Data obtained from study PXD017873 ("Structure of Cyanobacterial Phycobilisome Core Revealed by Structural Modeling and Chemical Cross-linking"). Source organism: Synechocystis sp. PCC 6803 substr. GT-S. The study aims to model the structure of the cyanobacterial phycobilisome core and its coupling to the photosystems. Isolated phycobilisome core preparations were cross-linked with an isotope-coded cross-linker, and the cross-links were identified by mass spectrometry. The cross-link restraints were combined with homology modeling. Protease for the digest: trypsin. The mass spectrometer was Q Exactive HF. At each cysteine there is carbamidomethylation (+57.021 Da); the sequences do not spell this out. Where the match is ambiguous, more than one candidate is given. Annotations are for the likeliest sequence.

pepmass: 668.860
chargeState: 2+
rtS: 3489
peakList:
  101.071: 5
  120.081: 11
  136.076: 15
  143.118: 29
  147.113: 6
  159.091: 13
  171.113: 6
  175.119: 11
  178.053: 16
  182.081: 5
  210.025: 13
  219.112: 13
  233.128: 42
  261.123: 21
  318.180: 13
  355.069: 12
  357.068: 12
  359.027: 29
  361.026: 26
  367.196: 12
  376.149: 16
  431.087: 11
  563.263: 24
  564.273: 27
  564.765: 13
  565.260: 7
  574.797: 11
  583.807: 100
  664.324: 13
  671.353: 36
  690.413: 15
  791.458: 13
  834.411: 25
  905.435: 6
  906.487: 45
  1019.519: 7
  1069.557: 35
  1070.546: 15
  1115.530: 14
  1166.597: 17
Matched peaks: 147.113 is y1 +K, 367.196 is y3 +GY, 690.413 is y6 +PIL, 791.458 is y7 +T, 906.487 is y8 +D, 1069.557 is y9 +Y, 1166.597 is y10 +P, 583.807 is y10^2, 171.113 is b2 +GI, 574.797 is y10-H2O^2, 143.118 is a2, 233.128 is int(PY-CO), 261.123 is int(PY), 376.149 is int(PYD), 136.076 is imm(Y)
Sequence: GIPYDTPILGYK (prob. 0.99)
Mods: none
Molecular formula: C64H97N13O18
Theoretical neutral mass: 1335.7075 Da
Intensity explained: 51%
Species: Synechocystis sp.
Measured neutral mass: 1335.705 Da
Residues whose order the peaks leave open: G1-I2, P7-L9, G10-Y11